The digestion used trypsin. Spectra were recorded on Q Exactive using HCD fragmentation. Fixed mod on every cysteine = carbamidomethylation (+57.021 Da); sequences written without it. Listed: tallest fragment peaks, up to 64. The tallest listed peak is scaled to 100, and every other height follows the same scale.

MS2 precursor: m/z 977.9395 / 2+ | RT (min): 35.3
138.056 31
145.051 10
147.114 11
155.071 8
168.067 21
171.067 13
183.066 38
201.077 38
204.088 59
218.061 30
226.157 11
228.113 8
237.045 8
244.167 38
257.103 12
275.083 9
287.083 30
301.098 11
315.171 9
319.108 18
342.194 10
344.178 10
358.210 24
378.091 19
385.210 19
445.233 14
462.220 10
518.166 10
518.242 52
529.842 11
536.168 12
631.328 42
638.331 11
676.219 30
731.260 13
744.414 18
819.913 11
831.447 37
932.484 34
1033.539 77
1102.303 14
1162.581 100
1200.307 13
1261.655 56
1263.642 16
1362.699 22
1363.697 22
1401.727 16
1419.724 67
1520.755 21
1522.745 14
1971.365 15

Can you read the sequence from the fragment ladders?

The neutral mass calculated from the precursor m/z 977.9395 and charge 2+ is 1953.864 Da.

The y series is read from the C-terminus and starts from water plus a proton (19.018):
y1 147.114: +128.096 = K
y2 244.167: +97.053 = P
y3 358.210: +114.043 = N
y4 518.242: +160.032 = C(+57.02)
y5 631.328: +113.086 = L/I
y6 744.414: +113.086 = L/I
y7 831.447: +87.033 = S
y8 932.484: +101.037 = T
y9 1033.539: +101.055 = T
y10 1162.581: +129.042 = E
y11 1261.655: +99.074 = V
y12 1362.699: +101.044 = T
y13 1419.724: +57.025 = G
Delta (MH+ - last y): 535.15 = a stretch of undetermined residues

We read the b series from the N-terminus, starting from a proton (1.007):
b2 218.061: +217.054 = perhaps C(+57.02) + G (order unknown)
b3 378.091: +160.030 = C(+57.02)
b5 536.168: +158.077 = perhaps A + S, or G + T (order unknown)

Putting the steps together: [217.054 Da]C[158.077 Da]GTVETTSLLCNPK. This is not a full sequence. Any L could be I.

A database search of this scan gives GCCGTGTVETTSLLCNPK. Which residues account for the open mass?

GC[+57.0215] weighs 217.052, for the gap of 217.054.
GT weighs 158.069, for the gap of 158.077.
Peptide mass: 1953.859 Da (calculated).

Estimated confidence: confident, 99%
Fragment assignments:
147.11 y1
218.06 b2
226.16 y2-H2O
244.17 y2
275.08 int CN
301.10 int CGT-H2O
319.11 int CGT
358.21 y3
378.09 b3
518.24 y4
536.17 b5
631.33 y5
676.22 b7-H2O
744.41 y6
831.45 y7
932.48 y8
1033.54 y9
1162.58 y10
1261.66 y11
1362.70 y12
1363.70 y12 isotope
1419.72 y13